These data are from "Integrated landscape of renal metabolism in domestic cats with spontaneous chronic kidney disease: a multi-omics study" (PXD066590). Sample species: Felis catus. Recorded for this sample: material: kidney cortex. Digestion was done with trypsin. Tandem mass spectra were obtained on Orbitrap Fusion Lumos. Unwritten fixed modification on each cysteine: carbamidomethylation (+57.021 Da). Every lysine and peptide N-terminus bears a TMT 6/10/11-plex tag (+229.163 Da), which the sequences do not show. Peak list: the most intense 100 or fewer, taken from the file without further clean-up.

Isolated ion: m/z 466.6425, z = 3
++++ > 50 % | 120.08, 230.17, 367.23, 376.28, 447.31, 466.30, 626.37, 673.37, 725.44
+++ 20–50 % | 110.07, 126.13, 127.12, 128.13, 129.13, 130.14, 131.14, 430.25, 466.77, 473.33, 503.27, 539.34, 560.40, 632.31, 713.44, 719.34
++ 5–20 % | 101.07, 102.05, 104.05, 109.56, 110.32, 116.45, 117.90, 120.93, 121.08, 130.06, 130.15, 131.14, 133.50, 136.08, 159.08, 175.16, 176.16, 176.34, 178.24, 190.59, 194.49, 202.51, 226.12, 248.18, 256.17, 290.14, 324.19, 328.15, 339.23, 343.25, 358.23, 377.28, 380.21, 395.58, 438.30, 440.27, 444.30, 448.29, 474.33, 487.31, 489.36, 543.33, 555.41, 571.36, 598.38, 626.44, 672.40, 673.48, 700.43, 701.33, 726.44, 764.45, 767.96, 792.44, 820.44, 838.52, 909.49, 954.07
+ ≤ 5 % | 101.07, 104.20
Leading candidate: EAPVVILAK (confidence 99%)
Chemical formula: C60[13C]8H118N12[15N]2O16
Calculated monoisotopic mass: 1396.9059 Da
Mass error: -0.2 ppm
Explained intensity: 43%
Cleavages seen: 6 of 8
Source protein: leucine--tRNA ligase (LARS2, A0ABI8AK45)
Neutral mass: 1396.906 Da
Residues whose order the peaks leave open: E1-A2, P3-V4
Assignments: 102.05 -> imm(E); 126.13 -> tag reporter; 127.12 -> tag reporter; 128.13 -> tag reporter; 129.13 -> tag reporter; 130.14 -> tag reporter; 130.15 -> tag reporter; 131.14 -> tag reporter; 131.14 -> tag reporter; 230.17 -> cleaved tag; 376.28 -> y1+; 377.28 -> y1+ M+1; 430.25 -> b2+; 447.31 -> y2+; 560.40 -> y3+; 598.38 -> a4+; 626.37 -> b4+; 673.48 -> y4+; 725.44 -> b5+; 726.44 -> b5+ M+1; 838.52 -> b6+